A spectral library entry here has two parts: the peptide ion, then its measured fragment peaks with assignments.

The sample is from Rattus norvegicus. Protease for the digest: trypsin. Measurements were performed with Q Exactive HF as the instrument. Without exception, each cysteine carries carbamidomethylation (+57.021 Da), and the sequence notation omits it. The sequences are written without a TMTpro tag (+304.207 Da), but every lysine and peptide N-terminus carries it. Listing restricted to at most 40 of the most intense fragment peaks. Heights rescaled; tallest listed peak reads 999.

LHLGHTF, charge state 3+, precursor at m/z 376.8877
{110.071, 999} "H immonium"
{120.081, 322} "F immonium"
{166.086, 128} "y1"
{167.093, 113} "int(GH-CO)"
{178.061, 15}
{195.087, 93} "int(GH)"
{209.121, 24}
{221.128, 15}
{223.155, 17} "int(HL-CO)"
{239.114, 32} "int(HT)"
{249.123, 18} "y2-H2O"
{251.150, 27} "int(HL)"
{267.134, 52} "y2"
{278.179, 131} "b2++"
{278.847, 112}
{290.161, 25}
{296.135, 29} "int(GHT)"
{305.214, 123} "intact tag"
{308.172, 64} "int(HLG)"
{386.182, 62} "y3-H2O"
{390.303, 153} "a1"
{409.219, 27} "int(LGHT)"
{417.235, 16}
{417.295, 16}
{418.298, 434} "b1"
{443.203, 46} "y4-H2O"
{527.362, 95} "a2"
{546.278, 19}
{555.357, 191} "b2"
{556.288, 49} "y5-H2O"
{574.298, 17} "y5"
{640.446, 31} "a3"
{668.441, 93} "b3"
{693.346, 39} "y6-H2O"
{711.357, 18} "y6"
{725.462, 180} "b4"
{834.527, 104} "a5"
{862.521, 46} "b5"
{917.564, 24}
{945.558, 16} "b6-H2O"
Confidence: near certain, 99%